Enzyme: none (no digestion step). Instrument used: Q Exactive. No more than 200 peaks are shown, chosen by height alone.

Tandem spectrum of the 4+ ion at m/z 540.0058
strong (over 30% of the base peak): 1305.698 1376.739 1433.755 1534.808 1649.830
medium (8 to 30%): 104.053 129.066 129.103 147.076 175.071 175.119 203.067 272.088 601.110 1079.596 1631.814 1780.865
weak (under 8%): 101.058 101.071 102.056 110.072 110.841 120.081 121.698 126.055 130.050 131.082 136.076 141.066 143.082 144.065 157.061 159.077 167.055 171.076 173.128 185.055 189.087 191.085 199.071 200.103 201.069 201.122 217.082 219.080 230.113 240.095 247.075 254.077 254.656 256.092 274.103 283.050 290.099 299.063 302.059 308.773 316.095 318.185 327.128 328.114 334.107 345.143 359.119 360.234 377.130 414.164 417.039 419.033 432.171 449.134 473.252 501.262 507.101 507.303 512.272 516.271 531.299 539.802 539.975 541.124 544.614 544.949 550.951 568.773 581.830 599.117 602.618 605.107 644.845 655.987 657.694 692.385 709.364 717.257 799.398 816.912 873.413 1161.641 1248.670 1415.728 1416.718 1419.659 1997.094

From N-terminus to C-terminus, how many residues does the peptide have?
Length: 22 residues.

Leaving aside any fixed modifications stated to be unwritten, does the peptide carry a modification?
No, there is none to report.

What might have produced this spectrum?
SSDSMDTGAGSIREAGGAFGKR
Confidence: 0.99

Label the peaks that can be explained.
| m/z | ion |
|---|---|
| 175.119 | y1 |
| 360.234 | y3 |
| 507.303 | y4 |
| 318.185 | y6++ |
| 692.385 | y7 |
| 1161.641 | y11 |
| 1248.670 | y12 |
| 1305.698 | y13 |
| 1376.739 | y14 |
| 1433.755 | y15 |
| 1534.808 | y16 |
| 512.272 | y16+++ |
| 1649.830 | y17 |
| 1780.865 | y18 |
| 175.071 | b2 |
| 290.099 | b3 |
| 377.130 | b4 |
| 516.271 | y10-NH3++ |
| 644.845 | y13-NH3++ |
| 1415.728 | y15-H2O |
| 1631.814 | y17-H2O |
| 816.912 | y17-NH3++ |
| 157.061 | b2-H2O |
| 272.088 | b3-H2O |
| 359.119 | b4-H2O |
| 147.076 | a2 |
| 101.071 | GA-CO internal |
| 129.066 | GA internal |
| 131.082 | TG-CO internal |
| 141.066 | TG-H2O internal |
| 159.077 | TG internal |
| 173.128 | SI-CO internal |
| 185.055 | SD-H2O internal |
| 189.087 | DT-CO internal |
| 191.085 | SM-CO internal |
| 199.071 | DT-H2O internal |
| 201.069 | SM-H2O internal |
| 201.122 | SI internal |
| 203.067 | SD internal |
| 217.082 | DT internal |
| 219.080 | SM internal |
| 230.113 | TGA internal |
| 247.075 | MD internal |
| 256.092 | DTG-H2O internal |
| 274.103 | DTG internal |
| 316.095 | DSM-H2O internal |
| 334.107 | DSM internal |
| 449.134 | DSMD internal |
| 102.056 | immonium E |
| 104.053 | immonium M |
| 120.081 | immonium F |

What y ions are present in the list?
y1, y3, y4, y6, y7, y11, y12, y13, y14, y15, y16, y17 and y18.